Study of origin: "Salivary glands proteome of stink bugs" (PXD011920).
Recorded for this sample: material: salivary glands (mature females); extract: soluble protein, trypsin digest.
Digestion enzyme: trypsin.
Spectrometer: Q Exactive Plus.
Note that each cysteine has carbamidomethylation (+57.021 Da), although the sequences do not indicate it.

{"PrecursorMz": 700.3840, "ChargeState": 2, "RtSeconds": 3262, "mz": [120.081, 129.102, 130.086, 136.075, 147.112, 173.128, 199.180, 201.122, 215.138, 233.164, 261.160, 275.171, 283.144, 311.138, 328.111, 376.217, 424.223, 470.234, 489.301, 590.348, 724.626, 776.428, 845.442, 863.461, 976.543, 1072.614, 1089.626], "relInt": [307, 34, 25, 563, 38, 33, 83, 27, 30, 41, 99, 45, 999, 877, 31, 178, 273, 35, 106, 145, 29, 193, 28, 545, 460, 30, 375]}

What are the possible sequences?
* YFLLSWTLTQK	secure

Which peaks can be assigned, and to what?
283.144 a2 | 311.138 b2 | 136.075 Imm-Y | 863.461 y7 | 976.543 y8 | 1089.626 y9 | 120.081 Imm-F | 424.223 b3 | 776.428 y6 | 376.217 y3 | 590.348 y5 | 489.301 y4 | 261.160 int(FL) | 275.171 y2 | 233.164 int(FL-CO) | 147.112 y1 | 129.102 y1-H2O | 173.128 int(LS-CO) | 215.138 int(TL) | 845.442 y7-H2O | 201.122 int(LS) | 130.086 y1-NH3

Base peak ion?
The signal at m/z 283.144 corresponds to a2, namely the first 2 residues (YF), charge 1+, minus CO.

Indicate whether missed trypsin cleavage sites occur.
No, none.

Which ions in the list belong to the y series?
y1, y2, y3, y4, y5, y6, y7, y8 and y9.